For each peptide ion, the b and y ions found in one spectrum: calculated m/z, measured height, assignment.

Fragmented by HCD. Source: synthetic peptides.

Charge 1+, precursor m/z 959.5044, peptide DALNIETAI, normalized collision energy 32
- 132.102, 2 y1
- 187.071, 39 b2
- 203.139, 5 y2
- 300.155, 74 b3
- 304.187, 4 y3
- 414.198, 100 b4
- 433.229, 2 y4
- 527.282, 44 b5
- 656.325, 3 b6
- 757.373, 4 b7

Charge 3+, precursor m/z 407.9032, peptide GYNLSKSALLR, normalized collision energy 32
- 175.119, 31 y1
- 221.092, 15 b2
- 288.203, 21 y2
- 335.135, 6 b3
- 344.229, 9 y6 2+
- 387.745, 18 y7 2+
- 401.287, 22 y3
- 444.287, 10 y8 2+
- 472.324, 27 y4
- 501.309, 19 y9 2+
- 559.356, 100 y5
- 687.451, 28 y6
- 774.483, 72 y7
- 887.567, 1 y8

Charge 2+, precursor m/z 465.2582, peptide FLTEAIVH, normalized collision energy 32
- 156.077, 100 y1
- 255.145, 75 y2
- 261.160, 28 b2
- 362.207, 3 b3
- 368.229, 14 y3
- 439.266, 29 y4
- 562.287, 1 b5
- 568.309, 18 y5
- 669.357, 68 y6
- 782.441, 9 y7

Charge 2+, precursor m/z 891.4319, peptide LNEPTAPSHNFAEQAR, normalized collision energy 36
- 228.134, 39 b2
- 357.177, 17 b3
- 374.215, 9 y3
- 486.736, 10 y8 2+
- 574.294, 6 y5
- 578.778, 20 y10 2+
- 614.297, 7 y11 2+
- 713.347, 16 y13 2+
- 721.363, 9 y6
- 768.857, 7 b14 2+
- 835.406, 28 y7
- 972.465, 18 y8
- 1059.497, 10 y9
- 1156.549, 100 y10
- 1227.587, 15 y11
- 1425.687, 21 y13

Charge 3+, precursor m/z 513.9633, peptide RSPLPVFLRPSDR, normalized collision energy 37
- 171.100, 3 b3 2+
- 175.119, 100 y1
- 227.642, 1 b4 2+
- 237.619, 4 y4 2+
- 244.140, 16 b2
- 276.169, 17 b5 2+
- 290.146, 2 y2
- 315.670, 2 y5 2+
- 325.703, 1 b6 2+
- 341.193, 2 b3
- 372.212, 4 y6 2+
- 377.178, 3 y3
- 399.237, 2 b7 2+
- 445.746, 4 y7 2+
- 454.277, 88 b4
- 474.231, 65 y4
- 495.280, 2 y8 2+
- 533.830, 15 b9 2+
- 543.806, 44 y9 2+
- 600.348, 9 y10 2+
- 625.872, 3 b11 2+
- 648.875, 51 y11 2+
- 650.398, 35 b6
- 683.385, 69 b12 2+
- 692.391, 57 y12 2+
- 797.467, 16 b7
- 910.551, 5 b8
- 1086.605, 2 y9